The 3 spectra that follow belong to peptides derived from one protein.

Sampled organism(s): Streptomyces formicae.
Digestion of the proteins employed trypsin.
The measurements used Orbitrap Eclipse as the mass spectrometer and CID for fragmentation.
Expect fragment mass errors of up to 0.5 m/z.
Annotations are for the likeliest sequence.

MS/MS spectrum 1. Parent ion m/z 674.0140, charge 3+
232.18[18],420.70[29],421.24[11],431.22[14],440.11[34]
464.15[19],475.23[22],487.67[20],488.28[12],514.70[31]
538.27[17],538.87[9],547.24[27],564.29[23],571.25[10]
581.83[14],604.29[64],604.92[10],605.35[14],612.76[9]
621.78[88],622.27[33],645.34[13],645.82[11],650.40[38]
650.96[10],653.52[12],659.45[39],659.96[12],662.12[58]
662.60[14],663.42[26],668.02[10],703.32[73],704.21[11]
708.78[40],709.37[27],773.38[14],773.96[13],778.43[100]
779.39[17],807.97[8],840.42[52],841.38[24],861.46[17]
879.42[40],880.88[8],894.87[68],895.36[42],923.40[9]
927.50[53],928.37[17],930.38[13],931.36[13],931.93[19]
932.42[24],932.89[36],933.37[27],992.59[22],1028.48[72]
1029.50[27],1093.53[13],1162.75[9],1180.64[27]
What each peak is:
* 232.18 = y2+
* 475.23 = y4+
* 604.29 = y5+
* 703.32 = y6+
* 840.42 = y7+
* 420.70 = y7++
* 927.50 = y8+
* 464.15 = y8++
* 1028.48 = y9+
* 514.70 = y9++
* 571.25 = y10++
* 621.78 = y11++
* 807.97 = y15++
* 564.29 = b3+
* 663.42 = b4+
* 778.43 = b5+
* 879.42 = b6+
* 992.59 = b7+
* 1093.53 = b8+
* 547.24 = b8++
* 1180.64 = b9+
* 659.45 = b10++
* 708.78 = b11++
* 773.38 = b12++
* 894.87 = b14++
* 923.40 = b15++
* 645.34 = b4-H2O+
* 861.46 = b6-H2O+
* 581.83 = b9-H2O++
* 650.40 = b10-H2O++
* 668.02 = precursor-H2O+++
* 704.21 = y6+ iso1
* 779.39 = b5+ iso1
* 841.38 = y7+ iso1
* 928.37 = y8+ iso1
* 1029.50 = y9+ iso1
Match: (+304.21)-TTGVDTLTSHVENEGR (high, 99%)

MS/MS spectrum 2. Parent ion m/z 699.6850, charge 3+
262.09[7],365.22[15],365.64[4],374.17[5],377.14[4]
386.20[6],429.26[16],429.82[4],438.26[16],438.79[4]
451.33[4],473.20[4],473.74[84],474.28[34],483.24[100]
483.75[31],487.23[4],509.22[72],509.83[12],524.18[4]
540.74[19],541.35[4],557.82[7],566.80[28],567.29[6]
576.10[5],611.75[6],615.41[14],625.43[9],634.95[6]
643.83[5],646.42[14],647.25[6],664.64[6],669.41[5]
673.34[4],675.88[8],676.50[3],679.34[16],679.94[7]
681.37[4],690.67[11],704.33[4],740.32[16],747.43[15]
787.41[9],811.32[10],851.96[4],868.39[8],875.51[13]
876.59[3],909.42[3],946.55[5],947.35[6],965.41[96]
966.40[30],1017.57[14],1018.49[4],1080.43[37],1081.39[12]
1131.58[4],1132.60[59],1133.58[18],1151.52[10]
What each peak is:
* 262.09 = y2+
* 377.14 = y3+
* 524.18 = y4+
* 625.43 = y5+
* 740.32 = y6+
* 811.32 = y7+
* 868.39 = y8+
* 965.41 = y9+
* 483.24 = y9++
* 1080.43 = y10+
* 540.74 = y10++
* 1151.52 = y11+
* 611.75 = y12++
* 675.88 = y13++
* 646.42 = b3+
* 747.43 = b4+
* 875.51 = b5+
* 438.26 = b5++
* 946.55 = b6+
* 473.74 = b6++
* 1017.57 = b7+
* 1132.60 = b8+
* 566.80 = b8++
* 615.41 = b9++
* 643.83 = b10++
* 679.34 = b11++
* 787.41 = b13++
* 557.82 = b8-H2O++
* 634.95 = b10-H2O++
* 851.96 = b14-H2O++
* 909.42 = b15-H2O++
* 647.25 = b3+ iso1
* 876.59 = b5+ iso1
* 966.40 = y9+ iso1
* 1018.49 = b7+ iso1
* 1081.39 = y10+ iso1
* 1133.58 = b8+ iso1
Match: (+304.21)-LDLTQAADPGADTFDSR (high, 99%)

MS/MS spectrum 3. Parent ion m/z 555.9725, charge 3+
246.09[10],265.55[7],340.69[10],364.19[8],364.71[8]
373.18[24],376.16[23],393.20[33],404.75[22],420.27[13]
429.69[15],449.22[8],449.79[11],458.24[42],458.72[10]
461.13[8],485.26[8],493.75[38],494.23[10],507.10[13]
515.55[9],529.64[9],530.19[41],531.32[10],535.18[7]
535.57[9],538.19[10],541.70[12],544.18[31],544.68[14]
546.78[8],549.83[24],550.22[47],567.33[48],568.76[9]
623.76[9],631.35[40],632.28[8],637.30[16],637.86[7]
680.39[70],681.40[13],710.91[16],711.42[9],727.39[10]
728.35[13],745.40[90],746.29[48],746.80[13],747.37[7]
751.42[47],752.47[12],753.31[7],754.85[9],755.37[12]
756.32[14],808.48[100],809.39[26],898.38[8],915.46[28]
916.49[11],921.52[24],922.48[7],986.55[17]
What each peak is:
* 246.09 = y2+
* 393.20 = y3+
* 530.19 = y4+
* 265.55 = y4++
* 631.35 = y5+
* 745.40 = y6+
* 373.18 = y6++
* 429.69 = y7++
* 915.46 = y8+
* 458.24 = y8++
* 986.55 = y9+
* 493.75 = y9++
* 623.76 = y11++
* 420.27 = b1+
* 567.33 = b2+
* 680.39 = b3+
* 751.42 = b4+
* 808.48 = b5+
* 921.52 = b6+
* 461.13 = b6++
* 568.76 = b8++
* 637.30 = b9++
* 710.91 = b10++
* 727.39 = y6-H2O+
* 728.35 = y6-NH3+
* 364.19 = y6-H2O++
* 898.38 = y8-NH3+
* 449.22 = y8-H2O++
* 531.32 = y4+ iso1
* 632.28 = y5+ iso1
* 681.40 = b3+ iso1
* 746.29 = y6+ iso1
* 752.47 = b4+ iso1
* 809.39 = b5+ iso1
* 916.49 = y8+ iso1
* 922.48 = b6+ iso1
Match: (+304.21)-DFLAGINTHFAR (high, 99%)

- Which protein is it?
  Aminopeptidase N (KY5_1979c, A0A291Q691).

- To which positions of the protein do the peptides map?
  LDLTQAADPGADTFDSR (25-41), DFLAGINTHFAR (401-412), TTGVDTLTSHVENEGR (445-460).

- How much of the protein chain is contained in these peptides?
  The covered part amounts to 45 of 842 residues (5%).